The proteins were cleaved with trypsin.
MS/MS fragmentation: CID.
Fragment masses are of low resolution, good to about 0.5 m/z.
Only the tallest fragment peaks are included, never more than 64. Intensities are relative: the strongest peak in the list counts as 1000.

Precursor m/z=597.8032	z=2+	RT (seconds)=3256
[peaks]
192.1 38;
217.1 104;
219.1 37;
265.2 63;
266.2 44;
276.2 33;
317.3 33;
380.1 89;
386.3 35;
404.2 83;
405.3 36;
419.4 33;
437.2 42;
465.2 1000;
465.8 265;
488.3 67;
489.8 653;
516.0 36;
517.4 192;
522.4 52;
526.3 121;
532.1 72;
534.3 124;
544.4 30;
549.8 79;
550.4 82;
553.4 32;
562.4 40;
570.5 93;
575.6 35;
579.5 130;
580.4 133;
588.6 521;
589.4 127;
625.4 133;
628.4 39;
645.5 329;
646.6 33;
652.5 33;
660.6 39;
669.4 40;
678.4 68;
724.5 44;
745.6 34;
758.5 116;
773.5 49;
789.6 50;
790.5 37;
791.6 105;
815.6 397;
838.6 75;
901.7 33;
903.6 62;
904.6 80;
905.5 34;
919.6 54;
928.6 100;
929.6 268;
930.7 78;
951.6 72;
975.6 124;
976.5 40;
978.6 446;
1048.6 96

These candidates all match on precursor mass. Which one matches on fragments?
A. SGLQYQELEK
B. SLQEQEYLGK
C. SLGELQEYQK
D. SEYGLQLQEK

D, which is SEYGLQLQEK.

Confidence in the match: 0.99
Fragment assignments:
| m/z | ion |
|---|---|
| 217.1 | b2 |
| 276.2 | y2 |
| 380.1 | b3 or y6(2+) |
| 386.3 | y3-H2O |
| 404.2 | y3 |
| 437.2 | b4 |
| 489.8 | y8(2+) |
| 517.4 | y4 |
| 522.4 | a5 |
| 550.4 | b5 |
| 588.6 | prec-H2O(2+) |
| 628.4 | y5-NH3 |
| 645.5 | y5 |
| 646.6 | y5 isotope |
| 678.4 | b6 |
| 758.5 | y6 |
| 773.5 | b7-H2O |
| 791.6 | b7 |
| 815.6 | y7 |
| 919.6 | b8 |
| 978.6 | y8 |
| 1048.6 | b9 |